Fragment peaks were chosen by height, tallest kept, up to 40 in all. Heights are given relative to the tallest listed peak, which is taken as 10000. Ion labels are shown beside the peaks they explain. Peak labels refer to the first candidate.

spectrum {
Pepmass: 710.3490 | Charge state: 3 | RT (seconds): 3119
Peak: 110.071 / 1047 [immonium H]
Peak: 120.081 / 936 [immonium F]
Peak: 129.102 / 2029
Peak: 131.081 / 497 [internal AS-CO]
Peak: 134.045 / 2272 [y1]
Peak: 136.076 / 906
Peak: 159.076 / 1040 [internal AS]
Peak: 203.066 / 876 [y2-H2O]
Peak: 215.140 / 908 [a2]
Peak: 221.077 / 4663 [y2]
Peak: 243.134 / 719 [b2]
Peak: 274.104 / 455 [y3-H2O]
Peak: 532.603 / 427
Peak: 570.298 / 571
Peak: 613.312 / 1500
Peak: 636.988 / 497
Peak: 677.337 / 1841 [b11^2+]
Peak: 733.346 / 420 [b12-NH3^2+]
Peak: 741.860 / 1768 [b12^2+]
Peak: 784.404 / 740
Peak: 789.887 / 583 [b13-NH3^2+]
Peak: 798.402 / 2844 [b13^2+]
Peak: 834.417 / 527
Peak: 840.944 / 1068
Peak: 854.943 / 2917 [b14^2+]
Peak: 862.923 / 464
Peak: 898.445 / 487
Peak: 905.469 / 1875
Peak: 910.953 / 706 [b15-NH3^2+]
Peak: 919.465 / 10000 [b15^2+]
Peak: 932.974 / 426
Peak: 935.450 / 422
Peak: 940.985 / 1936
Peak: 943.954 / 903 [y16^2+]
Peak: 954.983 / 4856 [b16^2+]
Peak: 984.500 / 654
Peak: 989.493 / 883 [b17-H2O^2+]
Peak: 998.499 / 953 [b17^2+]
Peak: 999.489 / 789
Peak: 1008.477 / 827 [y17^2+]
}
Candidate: IENHEGVRRFDEILEASD
Reliability: 99%
Also possible: none
Chemical formula: C90H141N27O33
Calculated monoisotopic mass: 2128.0185 Da
Precursor mass error: +3.1 ppm
Precursor neutral mass: 2128.025 Da

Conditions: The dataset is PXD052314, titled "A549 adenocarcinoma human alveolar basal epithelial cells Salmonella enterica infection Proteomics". Species in the dataset: Escherichia coli and Homo sapiens. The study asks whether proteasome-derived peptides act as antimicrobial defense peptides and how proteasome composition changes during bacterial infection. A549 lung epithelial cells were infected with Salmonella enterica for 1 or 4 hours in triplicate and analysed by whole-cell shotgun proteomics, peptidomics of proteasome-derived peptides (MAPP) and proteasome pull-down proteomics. Experimental condition: strain: A549; material: cells. The samples were not digested with a protease. For these measurements the instrument was Orbitrap Exploris 480 and fragmentation was done by HCD.